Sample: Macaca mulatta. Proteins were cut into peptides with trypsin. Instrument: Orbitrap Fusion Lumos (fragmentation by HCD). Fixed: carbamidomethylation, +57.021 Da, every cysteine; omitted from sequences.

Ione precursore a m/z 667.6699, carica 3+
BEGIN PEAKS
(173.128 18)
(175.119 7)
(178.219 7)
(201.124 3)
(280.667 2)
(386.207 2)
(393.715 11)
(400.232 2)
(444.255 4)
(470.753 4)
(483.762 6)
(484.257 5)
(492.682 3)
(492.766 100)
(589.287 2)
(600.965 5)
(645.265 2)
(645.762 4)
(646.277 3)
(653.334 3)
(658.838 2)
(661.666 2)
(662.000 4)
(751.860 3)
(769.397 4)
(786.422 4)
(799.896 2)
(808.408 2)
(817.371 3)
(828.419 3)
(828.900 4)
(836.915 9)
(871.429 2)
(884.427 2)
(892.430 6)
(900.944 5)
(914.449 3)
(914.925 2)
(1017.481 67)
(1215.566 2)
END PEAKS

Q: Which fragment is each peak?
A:
- 175.12: y1
- 280.67: y4(2+)
- 786.42: y6
- 393.72: y6(2+)
- 492.77: y8(2+)
- 751.86: y12(2+)
- 808.41: y13(2+)
- 836.92: y14(2+)
- 900.94: y15(2+)
- 600.97: y15(3+)
- 201.12: b2
- 386.21: b4
- 1017.48: b9
- 769.40: y6-NH3
- 483.76: y8-H2O(2+)
- 484.26: y8-NH3(2+)
- 799.90: y13-NH3(2+)
- 892.43: y15-NH3(2+)
- 173.13: a2
- 661.67: prec-H2O(3+)
- 662.00: prec-NH3(3+)

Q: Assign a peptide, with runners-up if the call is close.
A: SLQGICSRDPTPEQTRR (prob. 99%)